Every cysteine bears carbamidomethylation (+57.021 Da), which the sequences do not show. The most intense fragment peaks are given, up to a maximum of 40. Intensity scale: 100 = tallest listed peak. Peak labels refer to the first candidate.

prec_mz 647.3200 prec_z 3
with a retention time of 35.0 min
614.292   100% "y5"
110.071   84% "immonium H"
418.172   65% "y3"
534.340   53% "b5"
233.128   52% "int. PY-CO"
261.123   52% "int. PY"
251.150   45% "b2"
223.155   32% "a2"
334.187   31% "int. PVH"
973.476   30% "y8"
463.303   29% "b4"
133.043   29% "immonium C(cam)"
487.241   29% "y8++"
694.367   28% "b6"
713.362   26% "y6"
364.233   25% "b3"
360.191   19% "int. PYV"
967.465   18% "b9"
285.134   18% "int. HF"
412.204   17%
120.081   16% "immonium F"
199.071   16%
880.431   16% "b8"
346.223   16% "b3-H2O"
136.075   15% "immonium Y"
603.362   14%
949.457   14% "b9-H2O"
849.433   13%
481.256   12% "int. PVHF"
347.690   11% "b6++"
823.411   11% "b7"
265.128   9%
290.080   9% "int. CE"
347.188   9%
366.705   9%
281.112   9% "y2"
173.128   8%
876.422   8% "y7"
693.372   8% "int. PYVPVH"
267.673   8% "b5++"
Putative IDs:
1. HIIVACEGSPYVPVHFD, 99%
Chemical formula: C89H130N22O25S | Precursor error: +4.3 ppm | Bonds covered: 13 of 16 | From protein: Ribonuclease pancreatic (RNASE1, P07998) | Residues: 133-149 | Species: Homo sapiens | Neutral mass: 1938.938 Da | Residues whose order the peaks leave open: H1-I2, P13-V14, F16-D17

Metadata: The biological source of the sample is Homo sapiens. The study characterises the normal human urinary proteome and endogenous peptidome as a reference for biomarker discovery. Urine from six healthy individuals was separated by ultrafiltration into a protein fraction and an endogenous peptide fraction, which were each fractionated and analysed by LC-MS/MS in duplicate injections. The fragmentation method was HCD.